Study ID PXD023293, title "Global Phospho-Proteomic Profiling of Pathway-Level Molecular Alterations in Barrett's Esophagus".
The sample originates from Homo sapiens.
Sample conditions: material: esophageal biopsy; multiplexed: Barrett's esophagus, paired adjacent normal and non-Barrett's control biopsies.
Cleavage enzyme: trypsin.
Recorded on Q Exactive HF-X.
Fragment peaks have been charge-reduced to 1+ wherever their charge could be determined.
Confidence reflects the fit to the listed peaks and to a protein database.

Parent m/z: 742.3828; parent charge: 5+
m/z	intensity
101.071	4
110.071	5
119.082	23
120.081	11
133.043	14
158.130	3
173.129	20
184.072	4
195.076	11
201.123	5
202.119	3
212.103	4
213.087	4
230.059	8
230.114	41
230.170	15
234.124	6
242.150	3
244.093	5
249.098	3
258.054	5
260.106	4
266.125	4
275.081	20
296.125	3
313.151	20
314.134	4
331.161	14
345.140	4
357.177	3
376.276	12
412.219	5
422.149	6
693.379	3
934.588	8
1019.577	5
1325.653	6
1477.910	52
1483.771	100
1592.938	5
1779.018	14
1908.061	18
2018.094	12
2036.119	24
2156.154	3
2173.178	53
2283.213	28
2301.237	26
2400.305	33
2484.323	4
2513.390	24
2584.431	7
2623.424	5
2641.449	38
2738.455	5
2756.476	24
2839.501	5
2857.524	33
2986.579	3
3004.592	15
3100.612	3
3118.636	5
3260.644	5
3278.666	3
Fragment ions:
ion	m/z
y1	376.28
y6	934.59
y9	1477.91
y10	1592.94
y11	1779.02
y12	1908.06
y13	2036.12
y14	2173.18
y15	2301.24
y16	2400.31
y17	2513.39
y18	2584.43
y19	2641.45
y20	2756.48
y21	2857.52
y22	3004.59
y23	3118.64
y24	3278.67
b2	230.11
b3	331.16
y13-H2O	2018.09
y14-NH3	2156.15
y15-H2O	2283.21
y19-H2O	2623.42
y20-H2O	2738.46
y21-H2O	2839.50
y22-H2O	2986.58
y23-H2O	3100.61
y24-H2O	3260.64
b2-H2O	212.10
b2-NH3	213.09
b3-H2O	313.15
b3-NH3	314.13
b4-H2O	412.22
a2	202.12
internal TV-CO	173.13
internal TV	201.12
internal GAL	242.15
internal DGA	244.09
internal VC[Carbamidomethyl]	260.11
internal QH	266.13
internal C[Carbamidomethyl]N	275.08
internal TDGA	345.14
internal DGAL	357.18
internal C[Carbamidomethyl]NF	422.15
imm Q	101.07
imm H	110.07
imm F	120.08
imm C(cam)	133.04
whole tag	230.17
Best match: TQTVC[Carbamidomethyl]NFTDGALVQHQEWDGK[TMT6plex]ESTITRK[TMT6plex] (firm)
Molecular formula: C154[13C]8H257N43[15N]2O52S
Calculated monoisotopic mass: 3706.8779 Da
Backbone bonds with an ion: 20 of 27
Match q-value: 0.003
Neutral mass: 3706.878 Da
Residues the ladder does not order: T1-Q2, G20-E22, S23-R27